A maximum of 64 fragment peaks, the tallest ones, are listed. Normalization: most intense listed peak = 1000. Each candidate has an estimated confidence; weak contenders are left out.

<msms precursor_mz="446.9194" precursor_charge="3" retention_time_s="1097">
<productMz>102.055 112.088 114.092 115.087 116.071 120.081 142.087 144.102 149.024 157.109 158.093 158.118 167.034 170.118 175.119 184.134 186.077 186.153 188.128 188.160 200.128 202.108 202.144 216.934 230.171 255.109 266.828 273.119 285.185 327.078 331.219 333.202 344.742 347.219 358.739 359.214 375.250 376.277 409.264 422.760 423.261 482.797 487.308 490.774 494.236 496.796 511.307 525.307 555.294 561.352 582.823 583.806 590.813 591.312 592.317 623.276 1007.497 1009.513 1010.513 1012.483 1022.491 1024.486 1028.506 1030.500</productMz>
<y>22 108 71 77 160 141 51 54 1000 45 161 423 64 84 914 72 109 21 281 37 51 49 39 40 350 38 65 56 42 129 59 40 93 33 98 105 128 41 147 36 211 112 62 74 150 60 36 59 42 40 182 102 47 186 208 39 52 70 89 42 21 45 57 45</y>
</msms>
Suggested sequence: (tmt)-EK(tmt)EFGDR 99%
Mods: a TMT 6/10/11-plex tag on the N-terminus and a TMT 6/10/11-plex tag on K2; Precursor error: +1.4 ppm; Matched intensity: 37%; Bonds covered: 6 of 6; Organism: Mus musculus
What each peak is: {"imm(E)": 102.06, "imm(R-NH3)": 112.09, "imm(F)": 120.08, "y1-H2O": 157.11, "y1-NH3": 158.09, "y1": 175.12, "tag ion": 230.17, "y2-NH3": 273.12, "a1": 331.22, "b2++": 358.74, "b1": 359.21, "b3++": 423.26, "y6++": 490.77, "y4": 494.24, "b4++": 496.80, "b5++": 525.31, "b6++": 582.82, "y5": 623.28}

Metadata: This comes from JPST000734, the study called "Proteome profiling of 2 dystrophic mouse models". The specimen is from Mus musculus. Conditions of this sample: strain: C57BL/6 background; material: tibialis anterior muscle; health: mixed: healthy and Duchenne muscular dystrophy models; time: 80 weeks of age; multiplexed genotypes: wild type, mdx, mdx52 (3 mice each); fraction: IEF fraction 59. The peptides result from digestion with trypsin. Fragmentation was carried out by HCD, with Q Exactive as the instrument.